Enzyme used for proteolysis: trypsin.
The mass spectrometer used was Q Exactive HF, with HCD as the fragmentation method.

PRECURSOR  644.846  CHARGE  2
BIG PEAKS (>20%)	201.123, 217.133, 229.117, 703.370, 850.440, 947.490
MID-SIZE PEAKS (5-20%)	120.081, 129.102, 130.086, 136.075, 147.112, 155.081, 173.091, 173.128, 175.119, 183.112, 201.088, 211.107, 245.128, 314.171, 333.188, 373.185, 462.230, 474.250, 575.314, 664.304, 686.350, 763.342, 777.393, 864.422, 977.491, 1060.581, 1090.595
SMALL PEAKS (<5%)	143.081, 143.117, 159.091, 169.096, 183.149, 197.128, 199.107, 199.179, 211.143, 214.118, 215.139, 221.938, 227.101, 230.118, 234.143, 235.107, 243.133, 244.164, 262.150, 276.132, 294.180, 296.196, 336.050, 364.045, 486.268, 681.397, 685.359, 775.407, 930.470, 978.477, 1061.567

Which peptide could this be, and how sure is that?
EVIPFQLEASR
Confidence in the match: 0.99
Also possible: none found

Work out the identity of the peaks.
y8	947.49
a2	201.12
b2	229.12
int. PF-CO	217.13
y6	703.37
y7	850.44
y1	175.12
int. EA	201.09
y5	575.31
int. PFQ	373.19
immonium F	120.08
y8²⁺	474.25
int. PF	245.13
b2-H2O	211.11
y3	333.19
y4	462.23
y9	1060.58
int. LEA	314.17
y6-NH3	686.35
int. EA-CO	173.09
y8-NH3	930.47
int. FQ	276.13
y2	262.15
int. IP	211.14
int. LE-CO	215.14
int. IP-CO	183.15
int. LE	243.13
int. IPFQ	486.27
y6-H2O	685.36

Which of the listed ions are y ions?
y1, y2, y3, y4, y5, y6, y7, y8 and y9.

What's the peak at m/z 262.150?
Identity of m/z 262.150: y2 - the last 2 residues (SR), charge 1+.

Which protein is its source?
Rabenosyn-5 (Rbsn, Q80Y56), residues 552 to 562.